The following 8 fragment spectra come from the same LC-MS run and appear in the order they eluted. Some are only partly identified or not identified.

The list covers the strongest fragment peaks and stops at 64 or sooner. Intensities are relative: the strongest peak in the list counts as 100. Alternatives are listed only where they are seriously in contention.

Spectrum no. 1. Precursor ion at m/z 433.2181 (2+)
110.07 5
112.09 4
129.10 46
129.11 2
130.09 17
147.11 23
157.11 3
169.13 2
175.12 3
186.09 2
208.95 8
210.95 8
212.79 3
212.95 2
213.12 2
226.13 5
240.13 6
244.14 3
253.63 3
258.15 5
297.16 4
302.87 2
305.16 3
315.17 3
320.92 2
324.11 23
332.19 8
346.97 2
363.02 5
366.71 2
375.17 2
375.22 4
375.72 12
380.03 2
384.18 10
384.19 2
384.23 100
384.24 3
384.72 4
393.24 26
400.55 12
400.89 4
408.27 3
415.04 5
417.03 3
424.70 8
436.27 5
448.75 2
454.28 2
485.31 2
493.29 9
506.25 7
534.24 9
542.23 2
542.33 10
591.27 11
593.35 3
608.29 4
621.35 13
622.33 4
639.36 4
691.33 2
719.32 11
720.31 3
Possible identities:
- RS[Phospho]PLGQK (prob. 98%)
Observed mass: 864.422 Da
Residues the ladder does not order: R1-S2, P3-L4
Annotation:
110.07 5 ?
112.09 4 immonium R-17
129.10 46 y1-18
129.11 2 a1
130.09 17 y1-17
147.11 23 y1
157.11 3 ?
169.13 2 ?
175.12 3 ?
186.09 2 int. GQ
208.95 8 ?
210.95 8 ?
212.79 3 ?
212.95 2 ?
213.12 2 ?
226.13 5 b2-98
240.13 6 ?
244.14 3 ?
253.63 3 ?
258.15 5 y2-17
297.16 4 ?
302.87 2 ?
305.16 3 ?
315.17 3 y3-17
320.92 2 ?
324.11 23 b2
332.19 8 y3
346.97 2 ?
363.02 5 ?
366.71 2 ?
375.17 2 ?
375.22 4 ?
375.72 12 ?
380.03 2 ?
384.18 10 ?
384.19 2 ?
384.23 100 parent-98(2+)
384.24 3 ?
384.72 4 ?
393.24 26 ?
400.55 12 ?
400.89 4 ?
408.27 3 ?
415.04 5 ?
417.03 3 ?
424.70 8 parent-17(2+)
436.27 5 b4-98
448.75 2 ?
454.28 2 ?
485.31 2 ?
493.29 9 b5-98
506.25 7 a4
534.24 9 b4
542.23 2 ?
542.33 10 y5
591.27 11 b5
593.35 3 ?
608.29 4 ?
621.35 13 b6-98
622.33 4 ?
639.36 4 ?
691.33 2 a6
719.32 11 b6
720.31 3 ?

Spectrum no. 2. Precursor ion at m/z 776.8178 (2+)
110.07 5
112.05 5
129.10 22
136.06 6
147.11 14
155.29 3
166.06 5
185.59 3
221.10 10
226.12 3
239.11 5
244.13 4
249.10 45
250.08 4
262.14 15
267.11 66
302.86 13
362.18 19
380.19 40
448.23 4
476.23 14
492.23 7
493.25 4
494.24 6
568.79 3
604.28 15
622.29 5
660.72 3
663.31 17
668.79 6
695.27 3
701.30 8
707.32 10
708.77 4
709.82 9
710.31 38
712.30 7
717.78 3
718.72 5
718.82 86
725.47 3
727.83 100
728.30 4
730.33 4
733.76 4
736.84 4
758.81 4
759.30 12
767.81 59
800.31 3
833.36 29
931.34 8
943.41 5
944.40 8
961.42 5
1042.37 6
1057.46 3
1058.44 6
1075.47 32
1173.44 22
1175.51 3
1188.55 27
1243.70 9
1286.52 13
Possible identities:
- EHLNQGS[Phospho]SQETDK (prob. 95%)
Observed mass: 1551.621 Da
Residues the ladder does not order: G6-S7, S8-Q9, E10-T11
Annotation:
110.07 5 immonium H
112.05 5 ?
129.10 22 y1-18
136.06 6 ?
147.11 14 y1
155.29 3 ?
166.06 5 ?
185.59 3 ?
221.10 10 ?
226.12 3 ?
239.11 5 a2
244.13 4 y2-18
249.10 45 b2-18
250.08 4 ?
262.14 15 y2
267.11 66 b2
302.86 13 ?
362.18 19 b3-18
380.19 40 b3
448.23 4 ?
476.23 14 b4-18
492.23 7 y4
493.25 4 int. HLNQ
494.24 6 b4
568.79 3 ?
604.28 15 b5-18
622.29 5 b5
660.72 3 ?
663.31 17 y12-98(2+)
668.79 6 ?
695.27 3 ?
701.30 8 ?
707.32 10 y6
708.77 4 ?
709.82 9 ?
710.31 38 ?
712.30 7 y12(2+)
717.78 3 ?
718.72 5 ?
718.82 86 ?
725.47 3 ?
727.83 100 parent-98(2+)
728.30 4 ?
730.33 4 ?
733.76 4 ?
736.84 4 ?
758.81 4 ?
759.30 12 ?
767.81 59 parent-18(2+)
800.31 3 ?
833.36 29 y8-98
931.34 8 y8
943.41 5 ?
944.40 8 ?
961.42 5 y9-98
1042.37 6 y9-17
1057.46 3 ?
1058.44 6 ?
1075.47 32 y10-98
1173.44 22 y10
1175.51 3 ?
1188.55 27 y11-98
1243.70 9 ?
1286.52 13 y11

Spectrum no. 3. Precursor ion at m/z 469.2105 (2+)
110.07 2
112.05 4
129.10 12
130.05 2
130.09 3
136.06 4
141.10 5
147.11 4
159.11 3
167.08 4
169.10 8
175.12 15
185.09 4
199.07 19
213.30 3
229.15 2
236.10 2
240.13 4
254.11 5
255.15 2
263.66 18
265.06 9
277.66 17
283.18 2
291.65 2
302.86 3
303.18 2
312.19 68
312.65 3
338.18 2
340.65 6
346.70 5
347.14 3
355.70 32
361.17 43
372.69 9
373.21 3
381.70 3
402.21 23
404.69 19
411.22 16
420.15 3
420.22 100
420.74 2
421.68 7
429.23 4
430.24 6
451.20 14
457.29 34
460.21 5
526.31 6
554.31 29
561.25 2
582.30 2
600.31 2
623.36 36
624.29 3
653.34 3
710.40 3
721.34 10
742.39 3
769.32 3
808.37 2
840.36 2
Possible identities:
- [Acetyl]-SSPS[Phospho]PGKR (prob. 99%)
Observed mass: 936.406 Da
Residues the ladder does not order: P5-K7
Annotation:
110.07 2 ?
112.05 4 ?
129.10 12 ?
130.05 2 b1
130.09 3 ?
136.06 4 ?
141.10 5 ?
147.11 4 ?
159.11 3 ?
167.08 4 int. SP-18
169.10 8 ?
175.12 15 y1
185.09 4 int. SP
199.07 19 b2-18
213.30 3 ?
229.15 2 y4(2+)
236.10 2 ?
240.13 4 ?
254.11 5 ?
255.15 2 ?
263.66 18 y5-98(2+)
265.06 9 int. PS[Phospho]
277.66 17 ?
283.18 2 int. PGK
291.65 2 ?
302.86 3 ?
303.18 2 ?
312.19 68 y6-98(2+)
312.65 3 y5(2+)
338.18 2 ?
340.65 6 ?
346.70 5 ?
347.14 3 ?
355.70 32 y7-98(2+)
361.17 43 y6(2+)
372.69 9 ?
373.21 3 ?
381.70 3 ?
402.21 23 ?
404.69 19 y7(2+)
411.22 16 ?
420.15 3 ?
420.22 100 parent-98(2+)
420.74 2 ?
421.68 7 ?
429.23 4 ?
430.24 6 ?
451.20 14 ?
457.29 34 y4
460.21 5 parent-18(2+)
526.31 6 y5-98
554.31 29 ?
561.25 2 ?
582.30 2 ?
600.31 2 ?
623.36 36 y6-98
624.29 3 y5
653.34 3 ?
710.40 3 y7-98
721.34 10 y6
742.39 3 ?
769.32 3 ?
808.37 2 y7
840.36 2 ?

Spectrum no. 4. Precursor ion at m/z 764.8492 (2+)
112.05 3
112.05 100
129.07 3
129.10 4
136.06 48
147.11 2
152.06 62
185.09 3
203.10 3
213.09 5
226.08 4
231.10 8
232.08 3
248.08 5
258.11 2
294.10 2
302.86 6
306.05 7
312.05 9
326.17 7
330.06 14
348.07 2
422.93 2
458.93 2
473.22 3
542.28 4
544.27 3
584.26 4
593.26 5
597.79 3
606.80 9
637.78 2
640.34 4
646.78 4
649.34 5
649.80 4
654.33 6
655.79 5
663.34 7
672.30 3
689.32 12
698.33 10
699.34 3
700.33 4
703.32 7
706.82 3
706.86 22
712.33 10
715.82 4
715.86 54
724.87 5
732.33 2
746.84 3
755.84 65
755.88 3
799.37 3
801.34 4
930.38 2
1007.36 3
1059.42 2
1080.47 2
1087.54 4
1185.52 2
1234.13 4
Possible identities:
- ETIEQEKRS[Phospho]EIS (prob. 99%)
Observed mass: 1527.684 Da
Residues the ladder does not order: Q5-E6, K7-E10
Annotation:
112.05 3 ?
112.05 100 ?
129.07 3 ?
129.10 4 ?
136.06 48 ?
147.11 2 ?
152.06 62 ?
185.09 3 ?
203.10 3 a2
213.09 5 b2-18
226.08 4 ?
231.10 8 b2
232.08 3 ?
248.08 5 ?
258.11 2 ?
294.10 2 ?
302.86 6 ?
306.05 7 ?
312.05 9 ?
326.17 7 b3-18
330.06 14 ?
348.07 2 ?
422.93 2 ?
458.93 2 ?
473.22 3 b4
542.28 4 b9-98(2+)
544.27 3 y9-98(2+)
584.26 4 b5-17
593.26 5 y9(2+)
597.79 3 ?
606.80 9 b10-98(2+)
637.78 2 ?
640.34 4 ?
646.78 4 b10-18(2+)
649.34 5 ?
649.80 4 y10(2+)
654.33 6 ?
655.79 5 b10(2+)
663.34 7 b11-98(2+)
672.30 3 ?
689.32 12 ?
698.33 10 ?
699.34 3 ?
700.33 4 y11(2+)
703.32 7 b11-18(2+)
706.82 3 ?
706.86 22 ?
712.33 10 b11(2+)
715.82 4 ?
715.86 54 parent-98(2+)
724.87 5 ?
732.33 2 ?
746.84 3 ?
755.84 65 parent-18(2+)
755.88 3 ?
799.37 3 y6
801.34 4 ?
930.38 2 ?
1007.36 3 ?
1059.42 2 ?
1080.47 2 ?
1087.54 4 y9-98
1185.52 2 y9
1234.13 4 ?

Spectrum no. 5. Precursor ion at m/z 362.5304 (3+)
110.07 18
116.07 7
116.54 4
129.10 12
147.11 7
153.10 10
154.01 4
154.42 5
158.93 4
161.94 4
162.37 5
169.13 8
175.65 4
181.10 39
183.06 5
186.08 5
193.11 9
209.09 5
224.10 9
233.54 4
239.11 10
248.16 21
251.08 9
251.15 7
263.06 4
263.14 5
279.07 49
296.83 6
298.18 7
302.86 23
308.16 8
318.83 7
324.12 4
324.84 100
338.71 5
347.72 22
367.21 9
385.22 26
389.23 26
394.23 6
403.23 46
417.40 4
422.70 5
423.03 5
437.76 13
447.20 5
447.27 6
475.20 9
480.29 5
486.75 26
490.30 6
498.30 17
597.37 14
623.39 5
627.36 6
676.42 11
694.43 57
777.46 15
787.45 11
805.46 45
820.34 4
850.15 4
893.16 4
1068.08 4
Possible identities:
- IPT[Phospho]PVIHTK (prob. 99%)
Observed mass: 1084.569 Da
Residues the ladder does not order: P2-T3
Annotation:
110.07 18 immonium H
116.07 7 y2-17(2+)
116.54 4 ?
129.10 12 y1-18
147.11 7 y1
153.10 10 ?
154.01 4 ?
154.42 5 ?
158.93 4 ?
161.94 4 ?
162.37 5 ?
169.13 8 ?
175.65 4 ?
181.10 39 ?
183.06 5 ?
186.08 5 ?
193.11 9 y3(2+)
209.09 5 ?
224.10 9 ?
233.54 4 ?
239.11 10 ?
248.16 21 y2
251.08 9 ?
251.15 7 ?
263.06 4 ?
263.14 5 ?
279.07 49 ?
296.83 6 ?
298.18 7 ?
302.86 23 ?
308.16 8 ?
318.83 7 ?
324.12 4 ?
324.84 100 y8(3+)
338.71 5 y6-18(2+)
347.72 22 y6(2+)
367.21 9 y3-18
385.22 26 y3
389.23 26 y7-98(2+)
394.23 6 ?
403.23 46 ?
417.40 4 ?
422.70 5 ?
423.03 5 ?
437.76 13 y8-98(2+)
447.20 5 ?
447.27 6 int. PVIH
475.20 9 int. PT[Phospho]PV
480.29 5 y4-18
486.75 26 y8(2+)
490.30 6 b5-98
498.30 17 y4
597.37 14 y5
623.39 5 ?
627.36 6 ?
676.42 11 y6-18
694.43 57 y6
777.46 15 y7-98
787.45 11 ?
805.46 45 ?
820.34 4 ?
850.15 4 ?
893.16 4 ?
1068.08 4 ?

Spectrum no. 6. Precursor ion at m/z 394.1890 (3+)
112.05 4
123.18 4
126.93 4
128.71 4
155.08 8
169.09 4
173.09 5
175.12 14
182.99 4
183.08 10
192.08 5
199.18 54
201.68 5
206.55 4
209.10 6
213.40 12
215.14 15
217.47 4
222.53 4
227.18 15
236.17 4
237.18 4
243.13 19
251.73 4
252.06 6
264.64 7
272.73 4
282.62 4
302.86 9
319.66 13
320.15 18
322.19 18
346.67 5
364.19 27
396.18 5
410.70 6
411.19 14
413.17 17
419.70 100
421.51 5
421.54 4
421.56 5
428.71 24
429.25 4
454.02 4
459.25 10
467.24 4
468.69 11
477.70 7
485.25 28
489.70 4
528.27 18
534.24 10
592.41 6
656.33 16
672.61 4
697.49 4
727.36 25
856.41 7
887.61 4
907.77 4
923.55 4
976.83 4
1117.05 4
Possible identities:
- LLEAQS[Phospho]HFR (prob. 99%)
Observed mass: 1179.545 Da
Residues the ladder does not order: A4-S6
Annotation:
112.05 4 ?
123.18 4 ?
126.93 4 ?
128.71 4 ?
155.08 8 ?
169.09 4 ?
173.09 5 ?
175.12 14 y1
182.99 4 ?
183.08 10 ?
192.08 5 ?
199.18 54 a2
201.68 5 ?
206.55 4 ?
209.10 6 ?
213.40 12 ?
215.14 15 int. LE-28
217.47 4 ?
222.53 4 ?
227.18 15 b2
236.17 4 ?
237.18 4 ?
243.13 19 int. LE
251.73 4 ?
252.06 6 ?
264.64 7 y4-98(2+)
272.73 4 ?
282.62 4 ?
302.86 9 ?
319.66 13 ?
320.15 18 ?
322.19 18 y2
346.67 5 ?
364.19 27 y6-98(2+)
396.18 5 ?
410.70 6 ?
411.19 14 ?
413.17 17 y6(2+)
419.70 100 ?
421.51 5 ?
421.54 4 ?
421.56 5 ?
428.71 24 y7-98(2+)
429.25 4 ?
454.02 4 ?
459.25 10 y3
467.24 4 ?
468.69 11 y7-18(2+)
477.70 7 y7(2+)
485.25 28 y8-98(2+)
489.70 4 ?
528.27 18 y4-98
534.24 10 y8(2+)
592.41 6 ?
656.33 16 y5-98
672.61 4 ?
697.49 4 ?
727.36 25 y6-98
856.41 7 y7-98
887.61 4 ?
907.77 4 ?
923.55 4 ?
976.83 4 ?
1117.05 4 ?

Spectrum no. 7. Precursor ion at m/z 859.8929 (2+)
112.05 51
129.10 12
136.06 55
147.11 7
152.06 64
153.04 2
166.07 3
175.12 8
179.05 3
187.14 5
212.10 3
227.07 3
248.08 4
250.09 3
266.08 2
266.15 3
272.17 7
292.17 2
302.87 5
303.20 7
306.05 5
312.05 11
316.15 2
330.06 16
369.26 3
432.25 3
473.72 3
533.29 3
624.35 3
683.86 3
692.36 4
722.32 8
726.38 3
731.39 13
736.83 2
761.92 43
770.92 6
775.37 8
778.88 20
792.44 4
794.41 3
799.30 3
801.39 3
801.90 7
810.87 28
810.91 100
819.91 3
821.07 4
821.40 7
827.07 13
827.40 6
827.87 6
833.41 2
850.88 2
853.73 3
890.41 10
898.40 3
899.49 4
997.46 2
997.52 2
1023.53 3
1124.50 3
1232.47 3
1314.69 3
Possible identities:
- VIRS[Phospho]ADVS[Phospho]PTTEGVK (prob. 99%)
Observed mass: 1717.771 Da
Residues the ladder does not order: V1-R3, S4-D6, P9-T10, G13-V14
Annotation:
112.05 51 ?
129.10 12 y1-18
136.06 55 ?
147.11 7 y1
152.06 64 ?
153.04 2 ?
166.07 3 ?
175.12 8 ?
179.05 3 ?
187.14 5 ?
212.10 3 ?
227.07 3 ?
248.08 4 ?
250.09 3 ?
266.08 2 ?
266.15 3 ?
272.17 7 ?
292.17 2 ?
302.87 5 ?
303.20 7 y3
306.05 5 ?
312.05 11 ?
316.15 2 ?
330.06 16 ?
369.26 3 b3
432.25 3 y4
473.72 3 ?
533.29 3 y5
624.35 3 b6-98
683.86 3 ?
692.36 4 ?
722.32 8 b6
726.38 3 ?
731.39 13 y7
736.83 2 ?
761.92 43 ?
770.92 6 ?
775.37 8 ?
778.88 20 ?
792.44 4 ?
794.41 3 ?
799.30 3 ?
801.39 3 ?
801.90 7 ?
810.87 28 ?
810.91 100 parent-98(2+)
819.91 3 ?
821.07 4 ?
821.40 7 b7
827.07 13 ?
827.40 6 ?
827.87 6 ?
833.41 2 ?
850.88 2 parent-18(2+)
853.73 3 ?
890.41 10 b8-98
898.40 3 y8
899.49 4 y9-98
997.46 2 y9
997.52 2 ?
1023.53 3 ?
1124.50 3 ?
1232.47 3 ?
1314.69 3 ?

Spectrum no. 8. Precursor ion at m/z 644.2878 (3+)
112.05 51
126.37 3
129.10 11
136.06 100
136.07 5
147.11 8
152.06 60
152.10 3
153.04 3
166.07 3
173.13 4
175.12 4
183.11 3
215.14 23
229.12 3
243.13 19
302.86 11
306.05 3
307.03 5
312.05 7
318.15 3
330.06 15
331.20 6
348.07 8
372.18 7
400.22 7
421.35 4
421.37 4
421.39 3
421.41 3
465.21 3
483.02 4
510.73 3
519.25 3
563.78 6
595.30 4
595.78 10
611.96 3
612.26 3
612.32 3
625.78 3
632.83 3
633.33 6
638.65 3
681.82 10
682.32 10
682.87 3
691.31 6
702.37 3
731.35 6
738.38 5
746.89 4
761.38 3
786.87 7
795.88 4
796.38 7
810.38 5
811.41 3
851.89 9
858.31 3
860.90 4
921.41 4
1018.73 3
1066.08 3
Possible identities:
- IEEVLS[Phospho]PEGSPSKS[Phospho]PSK (prob. 45%)
- IEEVLSPEGS[Phospho]PSKS[Phospho]PSK (prob. 40%)
- another sequence or form (prob. 15%)
Observed mass: 1929.842 Da
Annotation for the leading candidate:
112.05 51 ?
126.37 3 ?
129.10 11 y1-18
136.06 100 ?
136.07 5 ?
147.11 8 y1
152.06 60 ?
152.10 3 ?
153.04 3 ?
166.07 3 ?
173.13 4 ?
175.12 4 ?
183.11 3 ?
215.14 23 a2
229.12 3 ?
243.13 19 b2
302.86 11 ?
306.05 3 ?
307.03 5 ?
312.05 7 ?
318.15 3 ?
330.06 15 ?
331.20 6 y3
348.07 8 ?
372.18 7 b3
400.22 7 y4-98
421.35 4 ?
421.37 4 ?
421.39 3 ?
421.41 3 ?
465.21 3 ?
483.02 4 ?
510.73 3 ?
519.25 3 ?
563.78 6 ?
595.30 4 ?
595.78 10 ?
611.96 3 ?
612.26 3 ?
612.32 3 ?
625.78 3 ?
632.83 3 ?
633.33 6 ?
638.65 3 ?
681.82 10 y13-98(2+)
682.32 10 y13-98(2+) M+1
682.87 3 ?
691.31 6 ?
702.37 3 ?
731.35 6 y14-98(2+)
738.38 5 ?
746.89 4 ?
761.38 3 ?
786.87 7 ?
795.88 4 y15-98(2+)
796.38 7 y15-98(2+) M+1
810.38 5 y7
811.41 3 ?
851.89 9 ?
858.31 3 ?
860.90 4 ?
921.41 4 ?
1018.73 3 ?
1066.08 3 ?

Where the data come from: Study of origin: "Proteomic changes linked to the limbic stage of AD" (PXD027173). Organism(s): Homo sapiens. Conditions of this sample: material: brain tissue, entorhinal cortex; clinical group: Alzheimer's disease (Braak stage III-IV); extract: Fe(III)-IMAC phosphopeptide enrichment. Protease used: trypsin. Tandem mass spectra were obtained on Q Exactive HF by means of HCD fragmentation.